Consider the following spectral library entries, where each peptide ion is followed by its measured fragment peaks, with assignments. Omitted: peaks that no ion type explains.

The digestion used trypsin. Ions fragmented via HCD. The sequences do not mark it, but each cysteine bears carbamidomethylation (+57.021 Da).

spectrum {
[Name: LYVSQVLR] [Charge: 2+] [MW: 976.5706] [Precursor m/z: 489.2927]
mz        int       Annotation
-----------------------------
101.07    23        imm Q
136.08    441       imm Y
159.11    30        int. VS-CO
175.12    127       y1
187.11    29        int. VS
249.16    552       a2
277.15    272       b2
288.20    28        y2
315.17    40        int. VSQ
387.27    40        y3
515.33    60        y4
602.36    588       y5
683.42    27        y6-H2O
701.43    1000      y6
864.49    243       y7
}
How sure: 0.99